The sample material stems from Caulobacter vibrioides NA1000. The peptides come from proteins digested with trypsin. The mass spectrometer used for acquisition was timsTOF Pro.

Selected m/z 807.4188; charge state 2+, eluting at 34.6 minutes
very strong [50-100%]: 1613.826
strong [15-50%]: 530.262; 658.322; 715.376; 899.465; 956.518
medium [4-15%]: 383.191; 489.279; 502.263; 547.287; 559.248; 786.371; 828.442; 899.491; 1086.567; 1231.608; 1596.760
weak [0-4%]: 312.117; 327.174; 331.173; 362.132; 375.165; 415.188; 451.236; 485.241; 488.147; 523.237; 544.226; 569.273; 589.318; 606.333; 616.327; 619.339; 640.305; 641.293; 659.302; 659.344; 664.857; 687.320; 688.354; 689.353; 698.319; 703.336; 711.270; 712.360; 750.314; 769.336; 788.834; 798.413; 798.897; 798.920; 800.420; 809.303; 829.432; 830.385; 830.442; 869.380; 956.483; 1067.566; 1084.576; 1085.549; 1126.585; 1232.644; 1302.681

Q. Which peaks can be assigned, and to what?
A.
489.279,y(4)
715.376,y(6)
899.491,y(8)
956.518,y(9)
1084.576,y(10)
616.327,y(11)^2
1302.681,y(12)
383.191,b(4)
530.262,b(5)
658.322,b(6)
786.371,b(8)
899.465,b(9)
640.305,b(6)-18
641.293,b(6)-17
698.319,b(7)-17
502.263,a(5)
798.413,parent-18^2
798.897,parent-17^2
1613.826,parent
798.920,parent-18^2+i

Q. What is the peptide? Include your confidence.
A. PVDAFQGALPESQVR [high]

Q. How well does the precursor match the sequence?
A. By calculation the m/z is 807.4177, which means an error of +1.3 ppm.

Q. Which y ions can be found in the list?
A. y4, y6, y8, y9, y10, y11 and y12.